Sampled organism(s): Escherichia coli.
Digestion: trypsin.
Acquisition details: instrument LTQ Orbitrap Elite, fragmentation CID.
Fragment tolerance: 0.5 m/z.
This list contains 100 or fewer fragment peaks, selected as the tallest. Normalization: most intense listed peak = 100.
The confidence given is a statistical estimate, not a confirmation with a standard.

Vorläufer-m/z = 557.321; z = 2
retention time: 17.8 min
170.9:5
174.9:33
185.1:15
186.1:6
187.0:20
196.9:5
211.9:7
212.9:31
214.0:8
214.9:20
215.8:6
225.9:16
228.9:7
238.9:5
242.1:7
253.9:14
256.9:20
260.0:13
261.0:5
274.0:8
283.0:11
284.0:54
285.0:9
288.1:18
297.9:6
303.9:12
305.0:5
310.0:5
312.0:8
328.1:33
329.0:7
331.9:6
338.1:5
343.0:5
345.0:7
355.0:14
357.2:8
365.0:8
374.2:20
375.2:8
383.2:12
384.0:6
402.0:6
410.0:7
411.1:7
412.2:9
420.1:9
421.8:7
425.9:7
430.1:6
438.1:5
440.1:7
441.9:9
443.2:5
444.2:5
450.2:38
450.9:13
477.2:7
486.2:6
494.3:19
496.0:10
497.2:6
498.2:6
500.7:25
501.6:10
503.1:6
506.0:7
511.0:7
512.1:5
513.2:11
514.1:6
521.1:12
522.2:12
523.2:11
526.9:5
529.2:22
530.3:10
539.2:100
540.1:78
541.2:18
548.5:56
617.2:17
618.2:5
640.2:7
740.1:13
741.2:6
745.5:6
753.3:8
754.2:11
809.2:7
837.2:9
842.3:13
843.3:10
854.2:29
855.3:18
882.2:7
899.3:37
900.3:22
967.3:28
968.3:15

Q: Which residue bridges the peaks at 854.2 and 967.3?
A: The spacing of 113.1 matches leucine or isoleucine (L/I), whose residue mass is 113.1.

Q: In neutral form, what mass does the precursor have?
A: 1112.627 Da, which is the difference m/z − 1.00728 multiplied by 2.

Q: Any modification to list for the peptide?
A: None.

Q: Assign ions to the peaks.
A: 260.0: y2, 374.2: y3, 503.1: y4, 617.2: y5, 842.3: y7, 899.3: y8, 450.2: y8^2+, 500.7: y9^2+, 214.9: b2, 740.1: b7, 854.2: b8, 967.3: b9, 242.1: y2-H2O, 486.2: y4-NH3, 196.9: b2-H2O, 253.9: b3-H2O, 837.2: b8-NH3, 187.0: a2, 548.5: p-H2O^2+, 618.2: y5 iso1, 741.2: b7 iso1, 855.3: b8 iso1, 900.3: y8 iso1, 968.3: b9 iso1

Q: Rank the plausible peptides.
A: ITGPKNENIK
Match confidence: 0.99